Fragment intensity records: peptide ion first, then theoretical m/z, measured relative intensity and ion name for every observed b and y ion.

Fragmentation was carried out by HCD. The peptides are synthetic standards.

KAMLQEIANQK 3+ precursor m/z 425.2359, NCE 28
• 147.113/23 (y1)
• 195.111/5 (y3++)
• 200.139/5 (b2)
• 275.171/8 (y2)
• 286.665/6 (b5++)
• 287.171/4 (y5++)
• 331.180/18 (b3)
• 389.214/18 (y3)
• 444.264/39 (b4)
• 460.251/100 (y4)
• 572.323/18 (b5)
• 573.336/37 (y5)
• 701.365/34 (b6)
• 702.378/45 (y6)
• 814.449/3 (b7)

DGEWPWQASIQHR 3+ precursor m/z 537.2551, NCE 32
• 173.056/26 (b2)
• 175.119/17 (y1)
• 302.098/37 (b3)
• 312.178/11 (y2)
• 320.680/2 (y5++)
• 356.198/3 (y6++)
• 420.228/4 (y7++)
• 440.236/17 (y3)
• 488.178/7 (b4)
• 513.267/21 (y8++)
• 553.320/9 (y4)
• 561.794/100 (y9++)
• 585.230/1 (b5)
• 640.353/30 (y5)
• 654.833/37 (y10++)
• 711.390/63 (y6)
• 839.448/68 (y7)
• 1025.528/20 (y8)
• 1122.580/5 (y9)

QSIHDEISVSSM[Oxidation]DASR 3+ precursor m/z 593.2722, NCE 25
• 175.119/5 (y1)
• 262.151/5 (y2)
• 298.129/5 (y5++)
• 333.188/8 (y3)
• 341.645/15 (y6++)
• 355.659/5 (b6++)
• 385.161/25 (y7++)
• 412.201/8 (b7++)
• 434.695/12 (y8++)
• 448.215/22 (y4)
• 455.717/17 (b8++)
• 478.211/4 (y9++)
• 505.251/3 (b9++)
• 548.767/7 (b10++)
• 581.268/10 (b5)
• 595.250/20 (y5)
• 682.282/40 (y6)
• 710.310/17 (b6)
• 769.315/100 (y7)
• 823.394/17 (b7)
• 868.383/15 (y8)
• 910.427/28 (b8)
• 955.415/20 (y9)
• 1009.495/6 (b9)
• 1096.527/2 (b10)

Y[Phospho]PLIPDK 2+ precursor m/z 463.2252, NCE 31
• 147.113/14 (y1)
• 262.140/14 (y2)
• 341.090/27 (b2)
• 341.710/38 (y6++)
• 359.193/100 (y3)
• 454.174/16 (b3)
• 472.277/22 (y4)
• 567.258/5 (b4)
• 585.361/11 (y5)
• 682.413/9 (y6)

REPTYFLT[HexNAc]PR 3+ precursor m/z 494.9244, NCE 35
• 175.119/72 (y1)
• 272.172/73 (y2)
• 286.151/83 (b2)
• 397.695/4 (b6++)
• 484.251/49 (b4)
• 576.299/24 (y3)
• 647.315/100 (b5)
• 689.383/46 (y4)
• 794.383/79 (b6)
• 836.451/21 (y5)
• 907.467/46 (b7)

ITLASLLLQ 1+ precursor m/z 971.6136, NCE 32
• 147.076/24 (y1)
• 215.139/24 (b2)
• 260.160/28 (y2)
• 328.223/22 (b3)
• 399.260/31 (b4)
• 486.292/50 (b5)
• 599.376/100 (b6)
• 712.460/44 (b7)

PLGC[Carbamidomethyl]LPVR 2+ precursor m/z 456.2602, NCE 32
• 175.119/6 (y1)
• 211.144/11 (b2)
• 268.166/3 (b3)
• 371.240/10 (y3)
• 428.196/3 (b4)
• 484.324/6 (y4)
• 541.280/1 (b5)
• 644.355/8 (y5)
• 701.376/100 (y6)
• 814.460/50 (y7)

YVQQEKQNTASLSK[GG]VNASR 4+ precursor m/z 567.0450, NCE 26
• 175.119/9 (y1)
• 262.151/10 (y2)
• 263.139/38 (b2)
• 333.188/10 (y3)
• 391.198/9 (b3)
• 394.722/9 (y6++)
• 438.238/26 (y7++)
• 447.231/55 (y4)
• 494.780/13 (y8++)
• 497.262/12 (y13+++)
• 509.751/10 (b8++)
• 538.296/28 (y9++)
• 546.299/40 (y5)
• 560.275/13 (b9++)
• 573.815/19 (y10++)
• 582.975/5 (y15+++)
• 624.339/12 (y11++)
• 625.661/26 (y16+++)
• 639.310/10 (b11++)
• 648.299/11 (b5)
• 668.347/100 (y17+++)
• 668.676/79 (b17+++)
• 681.360/12 (y12++)
• 701.370/22 (y18+++)
• 788.437/9 (y6)
• 809.437/6 (y14++)
• 875.469/26 (y7)

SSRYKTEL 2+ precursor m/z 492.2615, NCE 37
• 132.102/26 (y1)
• 175.071/9 (b2)
• 261.145/3 (y2)
• 311.669/4 (b5++)
• 331.172/100 (b3)
• 362.192/38 (y3)
• 426.714/22 (b7++)
• 448.745/1 (y7++)
• 490.287/2 (y4)
• 494.236/28 (b4)
• 622.331/88 (b5)
• 653.350/2 (y5)
• 723.378/13 (b6)
• 809.452/4 (y6)
• 852.421/15 (b7)
• 896.484/3 (y7)